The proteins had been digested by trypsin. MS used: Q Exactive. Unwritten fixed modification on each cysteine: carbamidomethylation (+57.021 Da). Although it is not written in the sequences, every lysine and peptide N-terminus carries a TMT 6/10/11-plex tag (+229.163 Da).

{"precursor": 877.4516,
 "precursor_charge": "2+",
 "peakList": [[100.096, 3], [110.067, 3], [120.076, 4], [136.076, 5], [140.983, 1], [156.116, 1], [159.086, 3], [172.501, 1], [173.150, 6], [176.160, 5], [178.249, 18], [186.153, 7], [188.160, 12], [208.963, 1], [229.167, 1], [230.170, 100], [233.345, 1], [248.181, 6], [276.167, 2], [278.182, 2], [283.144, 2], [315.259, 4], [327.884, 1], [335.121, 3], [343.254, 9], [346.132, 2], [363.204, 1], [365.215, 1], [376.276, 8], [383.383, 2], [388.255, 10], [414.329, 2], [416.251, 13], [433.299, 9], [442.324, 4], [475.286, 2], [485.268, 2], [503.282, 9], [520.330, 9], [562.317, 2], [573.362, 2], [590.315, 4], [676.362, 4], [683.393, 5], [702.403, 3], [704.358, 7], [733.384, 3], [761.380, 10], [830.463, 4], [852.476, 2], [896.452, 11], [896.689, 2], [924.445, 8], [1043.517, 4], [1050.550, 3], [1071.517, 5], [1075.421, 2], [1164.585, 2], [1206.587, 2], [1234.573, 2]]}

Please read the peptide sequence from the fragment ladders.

For precursor m/z 877.4516 and charge 2+: neutral mass 1752.889 Da.

y-ion series, C-terminus onward, starting at 19.018 (water plus a proton):
y1 376.276: +357.258 = K(+229.16)
y2 433.299: +57.023 = G
y3 520.330: +87.031 = S
y4 683.393: +163.063 = Y
y5 830.463: +147.070 = F
y7 1050.550: +220.087 = possibly G + Y (order not shown)
y8 1164.585: +114.035 = N
Remaining mass between the last y ion and MH+: 589.31 = residues not identified by this step

b ions, from the N-terminus, starting at a proton (1.007):
b1 416.251: +415.244 = W with the terminal +229.16
b2 503.282: +87.031 = S
b3 590.315: +87.033 = S
b4 704.358: +114.043 = N
b5 761.380: +57.022 = G
b6 924.445: +163.065 = Y
b7 1071.517: +147.072 = F
b8 1234.573: +163.056 = Y
The whole peptide (MH+ - H2O) lies 501.31 above the last b ion, matching residues not identified by this step

Assigned peptide WSSNGYFYSGK, theoretical mass 1752.888 Da.

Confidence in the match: 0.99
Marked peaks: immonium Y at 136.076; whole tag at 230.170; y1 at 376.276; a1 at 388.255; b1 at 416.251; y2 at 433.299; a2 at 475.286; b2-H2O at 485.268; b2 at 503.282; y3 at 520.330; a3 at 562.317; b3 at 590.315; a4 at 676.362; y4 at 683.393; b4 at 704.358; a5 at 733.384; b5 at 761.380; y5 at 830.463; a6 at 896.452; b6 at 924.445; a7 at 1043.517; y7 at 1050.550; b7 at 1071.517; y8 at 1164.585; a8 at 1206.587; b8 at 1234.573